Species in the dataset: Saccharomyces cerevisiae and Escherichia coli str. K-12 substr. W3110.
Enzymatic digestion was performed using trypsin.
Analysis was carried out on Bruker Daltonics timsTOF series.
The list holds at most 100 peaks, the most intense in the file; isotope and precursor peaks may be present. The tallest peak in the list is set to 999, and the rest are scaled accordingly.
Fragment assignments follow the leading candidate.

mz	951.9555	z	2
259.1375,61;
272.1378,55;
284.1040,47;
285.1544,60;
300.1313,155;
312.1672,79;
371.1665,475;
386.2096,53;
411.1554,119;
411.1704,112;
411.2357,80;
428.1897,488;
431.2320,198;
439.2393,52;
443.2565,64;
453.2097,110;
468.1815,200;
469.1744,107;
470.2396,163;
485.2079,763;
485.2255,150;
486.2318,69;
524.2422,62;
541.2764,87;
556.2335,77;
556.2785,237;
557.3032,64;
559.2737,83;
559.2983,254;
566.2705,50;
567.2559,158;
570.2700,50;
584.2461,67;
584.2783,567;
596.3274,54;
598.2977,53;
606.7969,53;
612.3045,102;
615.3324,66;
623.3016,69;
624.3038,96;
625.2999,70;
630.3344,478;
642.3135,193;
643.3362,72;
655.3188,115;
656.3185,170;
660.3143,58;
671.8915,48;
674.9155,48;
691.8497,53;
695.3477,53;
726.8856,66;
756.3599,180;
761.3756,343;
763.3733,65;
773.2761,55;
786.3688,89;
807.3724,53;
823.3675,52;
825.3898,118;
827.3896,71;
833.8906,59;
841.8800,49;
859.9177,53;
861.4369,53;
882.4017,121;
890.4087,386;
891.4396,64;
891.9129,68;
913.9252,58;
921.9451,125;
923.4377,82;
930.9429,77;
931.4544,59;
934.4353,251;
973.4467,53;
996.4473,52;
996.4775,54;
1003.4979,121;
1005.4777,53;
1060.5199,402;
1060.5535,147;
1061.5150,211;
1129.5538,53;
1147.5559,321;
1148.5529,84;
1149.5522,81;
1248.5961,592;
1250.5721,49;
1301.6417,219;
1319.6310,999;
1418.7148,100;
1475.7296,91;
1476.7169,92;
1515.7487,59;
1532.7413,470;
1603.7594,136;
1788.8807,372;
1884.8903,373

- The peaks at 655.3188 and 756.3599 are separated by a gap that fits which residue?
  The observed gap, 101.0411, agrees with the residue mass of threonine (T), 101.0477.

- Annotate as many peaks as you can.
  {"431.2320": "y4", "559.2983": "y5", "630.3344": "y6", "761.3756": "y7", "890.4087": "y8", "1003.4979": "y9", "1060.5199": "y10", "1147.5559": "y11", "1248.5961": "y12", "1319.6310": "y13", "660.3143": "y13 2+", "1418.7148": "y14", "1475.7296": "y15", "1532.7413": "y16", "1603.7594": "y17", "1788.8807": "y19", "300.1313": "b3", "371.1665": "b4", "428.1897": "b5", "485.2079": "b6", "584.2783": "b7", "655.3188": "b8", "756.3599": "b9", "1129.5538": "y11-H2O", "1301.6417": "y13-H2O", "1515.7487": "y16-NH3", "411.1554": "b5-NH3", "468.1815": "b6-NH3", "566.2705": "b7-H2O", "567.2559": "b7-NH3", "825.3898": "b10-H2O", "882.4017": "b11-H2O", "996.4775": "b12-NH3", "272.1378": "a3", "285.1544": "int. AGGV", "1061.5150": "y10 isotope", "1148.5529": "y11 isotope", "1149.5522": "y11 2nd isotope"}

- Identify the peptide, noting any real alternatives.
  1. (carb)-AANAGGVATSGLEMAQNAAR, 90%

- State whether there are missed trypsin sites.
  No missed cleavages.

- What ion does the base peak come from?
  Ion: y13. m/z: 1319.6310. Corresponds to the last 13 residues (ATSGLEMAQNAAR), charge 1+.